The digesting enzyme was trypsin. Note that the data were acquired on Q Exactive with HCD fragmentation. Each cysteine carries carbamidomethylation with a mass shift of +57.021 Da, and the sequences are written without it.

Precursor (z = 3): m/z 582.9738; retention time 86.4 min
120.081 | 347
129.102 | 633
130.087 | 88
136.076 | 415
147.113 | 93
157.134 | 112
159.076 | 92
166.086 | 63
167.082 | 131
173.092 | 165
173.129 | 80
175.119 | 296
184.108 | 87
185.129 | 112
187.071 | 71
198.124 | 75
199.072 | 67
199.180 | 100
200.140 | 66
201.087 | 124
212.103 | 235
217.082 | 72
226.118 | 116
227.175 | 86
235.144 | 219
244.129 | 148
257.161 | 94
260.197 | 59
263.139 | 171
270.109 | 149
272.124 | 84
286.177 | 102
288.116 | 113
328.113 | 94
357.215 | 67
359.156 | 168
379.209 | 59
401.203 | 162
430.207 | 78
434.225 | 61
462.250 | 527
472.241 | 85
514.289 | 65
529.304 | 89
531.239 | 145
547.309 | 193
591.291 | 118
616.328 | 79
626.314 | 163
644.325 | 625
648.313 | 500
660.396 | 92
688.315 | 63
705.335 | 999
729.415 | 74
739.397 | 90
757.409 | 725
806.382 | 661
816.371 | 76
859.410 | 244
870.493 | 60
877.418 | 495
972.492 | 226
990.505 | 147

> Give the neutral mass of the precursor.
M = (m/z − 1.00728) × 3 = 1745.900 Da.

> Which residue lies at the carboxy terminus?
Arginine, i.e. R.

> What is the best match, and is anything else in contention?
N(deam)KDTALILATGGEGMVR - 98%

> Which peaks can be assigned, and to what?
internal AL-CO	157.134
internal TG	159.076
internal TA	173.092
y1	175.119
internal AL	185.129
internal GE	187.071
internal DT-H2O	199.072
internal LI-CO	199.180
internal DT	217.082
b2-H2O	226.118
internal LI	227.175
b2	244.129
y2-NH3	257.161
internal TAL	286.177
b3	359.156
b7++	379.209
internal DTAL	401.203
y9-H2O++	430.207
y4	462.250
b5	531.239
y5	591.291
a6	616.328
b6-H2O	626.314
b6	644.325
y6	648.313
y7	705.335
a7	729.415
b7-H2O	739.397
b7	757.409
y8	806.382
y9-H2O	859.410
b8	870.493
y9	877.418
y10-H2O	972.492
y10	990.505

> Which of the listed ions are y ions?
y1, y4, y5, y6, y7, y8, y9 and y10.

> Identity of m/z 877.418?
m/z 877.418 is labelled y9, which refers to the last 9 residues (ATGGEGMVR), charge 1+.

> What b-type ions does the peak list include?
b2, b3, b5, b6, b7 and b8.